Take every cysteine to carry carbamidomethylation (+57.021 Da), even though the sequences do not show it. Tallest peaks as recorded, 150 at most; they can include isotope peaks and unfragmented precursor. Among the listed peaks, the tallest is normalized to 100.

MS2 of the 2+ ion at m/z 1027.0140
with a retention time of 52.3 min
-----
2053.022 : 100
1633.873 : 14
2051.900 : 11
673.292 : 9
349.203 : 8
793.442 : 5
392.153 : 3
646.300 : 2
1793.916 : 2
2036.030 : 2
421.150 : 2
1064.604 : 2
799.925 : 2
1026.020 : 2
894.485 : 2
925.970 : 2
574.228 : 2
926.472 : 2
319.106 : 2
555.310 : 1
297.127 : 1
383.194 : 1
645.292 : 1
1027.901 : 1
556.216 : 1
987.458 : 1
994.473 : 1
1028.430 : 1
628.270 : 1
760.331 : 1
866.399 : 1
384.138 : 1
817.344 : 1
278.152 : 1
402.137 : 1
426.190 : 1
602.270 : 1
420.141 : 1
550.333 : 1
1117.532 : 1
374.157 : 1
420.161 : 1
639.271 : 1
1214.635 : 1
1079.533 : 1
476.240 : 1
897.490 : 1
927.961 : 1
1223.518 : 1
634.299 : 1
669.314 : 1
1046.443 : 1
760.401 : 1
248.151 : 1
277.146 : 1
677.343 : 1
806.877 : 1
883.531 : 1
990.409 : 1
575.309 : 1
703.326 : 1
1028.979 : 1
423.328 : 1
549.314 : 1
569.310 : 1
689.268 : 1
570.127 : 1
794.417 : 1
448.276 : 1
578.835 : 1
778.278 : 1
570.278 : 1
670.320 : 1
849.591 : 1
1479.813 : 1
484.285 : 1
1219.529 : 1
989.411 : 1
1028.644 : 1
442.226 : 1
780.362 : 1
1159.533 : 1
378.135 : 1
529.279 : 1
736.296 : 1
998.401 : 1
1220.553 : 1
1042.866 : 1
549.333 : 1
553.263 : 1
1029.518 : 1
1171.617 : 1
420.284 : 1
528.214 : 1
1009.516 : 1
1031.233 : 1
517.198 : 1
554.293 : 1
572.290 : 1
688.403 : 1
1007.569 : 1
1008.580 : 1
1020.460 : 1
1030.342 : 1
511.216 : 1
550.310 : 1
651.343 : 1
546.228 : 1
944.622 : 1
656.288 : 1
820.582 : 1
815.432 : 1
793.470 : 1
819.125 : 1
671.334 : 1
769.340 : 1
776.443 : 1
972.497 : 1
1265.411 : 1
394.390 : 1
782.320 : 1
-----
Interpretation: TTGCPGVSTQGLTPFTVTTK 90%
PTMs: only the fixed ones
Formula: C88H145N23O31S
Calculated mass: 2052.0198 Da
Intensity explained: 67%
Bonds covered: 14 of 19
Source protein: IgGFc-binding protein (FCGBP, Q9Y6R7)
Species: Homo sapiens
Peptide ends: one end was not made by the enzyme
Ions assigned: 319.106 is internal-TGC, 349.203 is y3, 402.137 is b4-18, 420.161 is b4, 442.226 is internal-PGVST, 448.276 is y4, 517.198 is b5, 549.314 is y5, 556.216 is b6-18, 574.228 is b6, 673.292 is b7, 760.331 is b8, 760.401 is y15-17^2+, 793.442 is y7, 894.485 is y8, 925.970 is y18^2+, 926.472 is y18^2+ 13C, 1007.569 is y9, 1008.580 is y9 13C, 1046.443 is b11, 1064.604 is y10, 1159.533 is b12, 1479.813 is y14, 1633.873 is y16, 1793.916 is y17, 2053.022 is precursor

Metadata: Digestion enzyme: trypsin.